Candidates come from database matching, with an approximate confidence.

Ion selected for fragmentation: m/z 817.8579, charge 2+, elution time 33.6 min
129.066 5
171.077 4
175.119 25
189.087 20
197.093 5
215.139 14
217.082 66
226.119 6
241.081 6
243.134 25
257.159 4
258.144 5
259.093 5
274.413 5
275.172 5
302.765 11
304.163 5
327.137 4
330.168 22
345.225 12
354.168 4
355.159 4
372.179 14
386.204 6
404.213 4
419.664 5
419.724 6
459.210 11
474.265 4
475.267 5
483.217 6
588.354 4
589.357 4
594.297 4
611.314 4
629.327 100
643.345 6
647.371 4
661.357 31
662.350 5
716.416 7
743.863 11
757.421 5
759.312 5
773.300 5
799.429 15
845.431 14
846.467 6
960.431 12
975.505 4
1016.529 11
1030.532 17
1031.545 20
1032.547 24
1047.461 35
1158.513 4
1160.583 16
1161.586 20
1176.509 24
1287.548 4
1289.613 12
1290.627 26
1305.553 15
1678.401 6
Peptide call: SELEESDTDPQEQK
Confidence in the match: 0.99
Runners-up: -
Monoisotopic mass: 1633.6955 Da | Explained intensity: 51% | Bonds covered: 8 of 13 | From protein: Basigin, isoform G (Bsg, Q7KTJ7) | Protein's organism: Drosophila melanogaster | Order taken from the database: S1-E2, D7-D9, P10-Q11, Q13-K14
Peaks accounted for:
129.066 5 none
171.077 4 none
175.119 25 none
189.087 20 a2
197.093 5 none
215.139 14 internal EL-CO
217.082 66 b2
226.119 6 internal PQ
241.081 6 internal EE-H2O
243.134 25 internal EL
257.159 4 y2-H2O
258.144 5 y2-NH3
259.093 5 internal EE
274.413 5 none
275.172 5 y2
302.765 11 none
304.163 5 none
327.137 4 none
330.168 22 b3
345.225 12 none
354.168 4 internal ELE-H2O
355.159 4 none
372.179 14 internal ELE
386.204 6 y3-H2O
404.213 4 y3
419.664 5 none
419.724 6 none
459.210 11 b4
474.265 4 none
475.267 5 none
483.217 6 none
588.354 4 none
589.357 4 none
594.297 4 none
611.314 4 y5-H2O
629.327 100 y5
643.345 6 none
647.371 4 none
661.357 31 none
662.350 5 none
716.416 7 none
743.863 11 none
757.421 5 none
759.312 5 none
773.300 5 none
799.429 15 none
845.431 14 none
846.467 6 none
960.431 12 y8
975.505 4 none
1016.529 11 none
1030.532 17 none
1031.545 20 none
1032.547 24 none
1047.461 35 y9
1158.513 4 none
1160.583 16 none
1161.586 20 none
1176.509 24 y10
1287.548 4 y11-H2O
1289.613 12 none
1290.627 26 none
1305.553 15 y11
1678.401 6 none

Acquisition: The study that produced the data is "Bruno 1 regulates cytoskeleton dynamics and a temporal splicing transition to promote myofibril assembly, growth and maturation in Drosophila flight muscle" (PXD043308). The sample is from Drosophila melanogaster. Sample details: material: flight muscle. Digest: trypsin. Fragment spectra were generated by HCD and measured on Q Exactive HF.